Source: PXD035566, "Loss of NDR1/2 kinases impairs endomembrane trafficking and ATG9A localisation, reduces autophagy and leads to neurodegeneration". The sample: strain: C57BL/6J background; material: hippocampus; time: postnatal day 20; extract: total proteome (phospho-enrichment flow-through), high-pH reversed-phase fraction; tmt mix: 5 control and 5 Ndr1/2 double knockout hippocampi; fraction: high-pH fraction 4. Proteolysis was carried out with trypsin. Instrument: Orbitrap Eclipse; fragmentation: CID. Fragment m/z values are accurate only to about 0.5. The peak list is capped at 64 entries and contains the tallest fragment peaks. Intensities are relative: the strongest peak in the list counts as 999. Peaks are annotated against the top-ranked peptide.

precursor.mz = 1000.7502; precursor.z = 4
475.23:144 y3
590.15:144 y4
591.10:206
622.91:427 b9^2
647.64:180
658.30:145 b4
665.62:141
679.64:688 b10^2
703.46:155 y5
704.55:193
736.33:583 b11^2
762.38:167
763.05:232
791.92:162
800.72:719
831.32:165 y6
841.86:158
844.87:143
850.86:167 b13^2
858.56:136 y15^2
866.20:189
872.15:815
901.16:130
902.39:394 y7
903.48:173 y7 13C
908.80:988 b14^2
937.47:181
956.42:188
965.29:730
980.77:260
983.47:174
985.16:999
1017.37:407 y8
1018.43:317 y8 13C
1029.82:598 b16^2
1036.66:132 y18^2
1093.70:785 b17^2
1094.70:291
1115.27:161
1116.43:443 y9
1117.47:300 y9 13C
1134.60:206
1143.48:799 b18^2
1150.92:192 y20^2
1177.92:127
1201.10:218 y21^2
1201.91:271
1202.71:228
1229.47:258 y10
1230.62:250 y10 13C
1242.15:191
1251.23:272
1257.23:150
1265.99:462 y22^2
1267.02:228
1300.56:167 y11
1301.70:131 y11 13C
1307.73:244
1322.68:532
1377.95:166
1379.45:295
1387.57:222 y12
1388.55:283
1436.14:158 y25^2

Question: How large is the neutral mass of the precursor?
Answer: The calculation (m/z − 1.00728) × 4 returns 3998.972 Da.

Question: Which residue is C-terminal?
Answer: R = arginine.

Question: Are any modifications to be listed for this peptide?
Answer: Yes. To report: a TMT 6/10/11-plex tag on the N-terminus and oxidation on M7.

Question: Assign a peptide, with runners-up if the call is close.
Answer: [TMT6plex]-EVAETSM[Oxidation]HNLLETDIEQVSQLSALVDAQLDYHR (0.99)

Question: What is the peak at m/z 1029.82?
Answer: The ion b16^2 gives the peak at m/z 1029.82; it corresponds to the first 16 residues (EVAETSMHNLLETDIE), charge 2+.

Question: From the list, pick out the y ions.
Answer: y3, y4, y5, y6, y7, y8, y9, y10, y11, y12, y15, y18, y20, y21, y22 and y25.

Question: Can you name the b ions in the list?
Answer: b4, b9, b10, b11, b13, b14, b16, b17 and b18.

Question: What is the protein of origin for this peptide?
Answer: Endophilin-A2 (Sh3gl1, Q62419), residues 195 to 227.